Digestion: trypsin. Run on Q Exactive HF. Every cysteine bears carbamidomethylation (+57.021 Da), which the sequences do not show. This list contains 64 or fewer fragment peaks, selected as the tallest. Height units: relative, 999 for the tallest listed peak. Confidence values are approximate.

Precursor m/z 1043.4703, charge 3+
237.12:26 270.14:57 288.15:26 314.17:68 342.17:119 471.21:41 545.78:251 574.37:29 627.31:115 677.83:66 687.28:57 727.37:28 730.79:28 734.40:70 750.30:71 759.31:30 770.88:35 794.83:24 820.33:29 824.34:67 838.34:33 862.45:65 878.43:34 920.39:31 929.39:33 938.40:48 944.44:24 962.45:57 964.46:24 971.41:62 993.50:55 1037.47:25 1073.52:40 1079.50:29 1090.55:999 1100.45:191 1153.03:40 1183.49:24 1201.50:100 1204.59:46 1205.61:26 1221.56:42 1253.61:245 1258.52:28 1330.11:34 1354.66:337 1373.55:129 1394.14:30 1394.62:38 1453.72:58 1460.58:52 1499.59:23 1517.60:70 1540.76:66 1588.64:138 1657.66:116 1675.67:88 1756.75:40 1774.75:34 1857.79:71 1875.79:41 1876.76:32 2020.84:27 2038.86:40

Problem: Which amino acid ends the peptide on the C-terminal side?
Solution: Lysine (K)

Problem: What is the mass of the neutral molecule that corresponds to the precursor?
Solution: The calculation (m/z − 1.00728) × 3 returns 3127.389 Da.

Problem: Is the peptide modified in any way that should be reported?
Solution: Yes, specifically acetylation on the N-terminus.

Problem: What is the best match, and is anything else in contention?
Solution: [Acetyl]-ADIEDTHFETGDSGASVTYPMQCSALRK [almost certain, 99%]

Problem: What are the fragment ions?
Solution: {"int SVT-H2O": 270.14, "int SVT": 288.15, "a3": 314.17, "b3": 342.17, "b4": 471.21, "y9 2+": 545.78, "y5": 574.37, "y10 2+": 627.31, "y11 2+": 677.83, "b6": 687.28, "y12 2+": 727.37, "b13 2+": 730.79, "y6": 734.40, "b14-H2O 2+": 750.30, "b14 2+": 759.31, "y13 2+": 770.88, "b15 2+": 794.83, "b7": 824.34, "b16 2+": 838.34, "y7": 862.45, "y16 2+": 878.43, "b18-H2O 2+": 929.39, "b18 2+": 938.40, "y18 2+": 964.46, "b8": 971.41, "y8": 993.50, "precursor-H2O 3+": 1037.47, "y9-NH3": 1073.52, "y20 2+": 1079.50, "y9": 1090.55, "b9": 1100.45, "y21 2+": 1153.03, "b10-H2O": 1183.49, "b10": 1201.50, "y22 2+": 1221.56, "y10": 1253.61, "b11": 1258.52, "y11": 1354.66, "b12": 1373.55, "y12": 1453.72, "b13": 1460.58, "b14-H2O": 1499.59, "b14": 1517.60, "y13": 1540.76, "b15": 1588.64, "b16-H2O": 1657.66, "b16": 1675.67, "b17": 1774.75, "b18-H2O": 1857.79, "b18": 1875.79, "b19-H2O": 2020.84, "b19": 2038.86}

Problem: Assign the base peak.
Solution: Ion: y9. m/z: 1090.55. Corresponds to the last 9 residues (PMQCSALRK), charge 1+.

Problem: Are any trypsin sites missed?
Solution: It contains 1, located after R27.

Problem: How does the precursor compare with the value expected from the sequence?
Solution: With a calculated m/z of 1043.4694, the error comes to +0.9 ppm.